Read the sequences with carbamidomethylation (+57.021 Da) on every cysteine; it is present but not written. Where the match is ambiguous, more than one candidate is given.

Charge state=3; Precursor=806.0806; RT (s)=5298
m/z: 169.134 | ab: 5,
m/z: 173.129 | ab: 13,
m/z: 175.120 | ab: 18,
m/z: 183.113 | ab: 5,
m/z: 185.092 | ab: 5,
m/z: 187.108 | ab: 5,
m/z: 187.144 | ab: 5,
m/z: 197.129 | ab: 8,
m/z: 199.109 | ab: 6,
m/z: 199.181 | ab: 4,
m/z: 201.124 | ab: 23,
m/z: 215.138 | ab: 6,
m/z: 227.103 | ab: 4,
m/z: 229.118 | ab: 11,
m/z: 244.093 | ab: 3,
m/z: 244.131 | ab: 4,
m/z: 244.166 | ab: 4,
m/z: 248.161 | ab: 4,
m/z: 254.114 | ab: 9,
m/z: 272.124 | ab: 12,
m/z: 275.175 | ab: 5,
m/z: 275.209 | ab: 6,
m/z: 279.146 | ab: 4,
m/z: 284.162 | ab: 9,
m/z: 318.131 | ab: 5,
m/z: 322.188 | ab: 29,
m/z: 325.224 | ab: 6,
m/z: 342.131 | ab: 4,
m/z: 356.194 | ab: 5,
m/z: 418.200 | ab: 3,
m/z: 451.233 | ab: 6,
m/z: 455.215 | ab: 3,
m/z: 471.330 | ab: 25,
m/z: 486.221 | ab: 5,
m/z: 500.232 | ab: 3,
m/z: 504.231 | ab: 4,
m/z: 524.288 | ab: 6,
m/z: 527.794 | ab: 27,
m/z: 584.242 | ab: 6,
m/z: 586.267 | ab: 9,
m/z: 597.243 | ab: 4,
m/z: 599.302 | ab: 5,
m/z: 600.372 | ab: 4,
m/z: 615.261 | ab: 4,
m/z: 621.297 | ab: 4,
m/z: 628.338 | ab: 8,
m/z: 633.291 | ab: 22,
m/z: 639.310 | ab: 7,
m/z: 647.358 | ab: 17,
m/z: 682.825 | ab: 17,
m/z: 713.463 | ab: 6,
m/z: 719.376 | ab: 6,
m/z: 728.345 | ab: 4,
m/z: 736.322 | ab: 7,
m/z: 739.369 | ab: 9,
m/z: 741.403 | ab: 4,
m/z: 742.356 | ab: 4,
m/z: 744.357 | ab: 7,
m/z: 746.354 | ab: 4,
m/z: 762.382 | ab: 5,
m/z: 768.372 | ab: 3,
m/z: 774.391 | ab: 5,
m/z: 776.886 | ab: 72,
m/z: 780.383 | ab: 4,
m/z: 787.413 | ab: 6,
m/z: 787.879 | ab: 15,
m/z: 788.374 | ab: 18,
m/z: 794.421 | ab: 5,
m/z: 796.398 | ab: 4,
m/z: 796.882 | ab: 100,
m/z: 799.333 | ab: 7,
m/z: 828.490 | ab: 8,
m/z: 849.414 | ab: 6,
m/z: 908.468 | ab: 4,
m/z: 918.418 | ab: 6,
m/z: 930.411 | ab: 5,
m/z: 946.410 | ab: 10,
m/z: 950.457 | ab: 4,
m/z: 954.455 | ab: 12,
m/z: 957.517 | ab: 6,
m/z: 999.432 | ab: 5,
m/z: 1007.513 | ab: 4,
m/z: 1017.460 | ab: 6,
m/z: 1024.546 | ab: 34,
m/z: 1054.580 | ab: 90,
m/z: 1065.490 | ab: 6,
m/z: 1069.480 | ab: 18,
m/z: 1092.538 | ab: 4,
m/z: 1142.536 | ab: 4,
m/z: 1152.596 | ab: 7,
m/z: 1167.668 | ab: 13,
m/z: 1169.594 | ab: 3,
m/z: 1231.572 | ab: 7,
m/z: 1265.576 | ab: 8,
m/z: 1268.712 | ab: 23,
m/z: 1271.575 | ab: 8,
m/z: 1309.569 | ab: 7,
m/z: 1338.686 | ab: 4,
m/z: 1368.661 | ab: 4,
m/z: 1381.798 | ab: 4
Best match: LSTTDVEDSSITLPEDIEPVKK
Posterior probability: 0.99
Also possible: none
Molecular formula: C104H174N24O41 | Calculated mass: 2415.2268 Da | Precursor mass error: -2.8 ppm | Explained intensity: 30% | Bonds covered: 13 of 21 | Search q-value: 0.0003 | Precursor neutral mass: 2415.220 Da | Order not fixed by the main ion series: L1-S2, D5-E7, D8-S10, P19-V20
Fragment ions: {"y9+": 1054.580, "y9++": 527.794, "y4+": 471.330, "b2+": 201.124, "y11+": 1268.712, "a2+": 173.129, "y10+": 1167.668, "b3-H2O+": 284.162, "y7+": 828.490, "b12-H2O+": 1231.572, "y2+": 275.209, "y8+": 957.517, "y6+": 713.463, "internal PVK": 325.224, "b6-H2O+": 599.302, "internal TTD": 318.131, "b9-H2O+": 930.411, "b2-H2O+": 183.113, "y18++": 1007.513, "y5+": 600.372, "internal PED": 342.131, "y12+": 1381.798, "b7+": 746.354, "b7-H2O+": 728.345, "internal LPED": 455.215, "b5-H2O+": 500.232}

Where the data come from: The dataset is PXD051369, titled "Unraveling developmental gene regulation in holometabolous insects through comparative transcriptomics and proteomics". Sample organism: Bombyx mori. Sample details: material: whole animal; time: pupa, day 3 post-pupation; stage: pupa. Enzyme: trypsin. The instrument was Orbitrap Exploris 480, and the fragmentation method was HCD.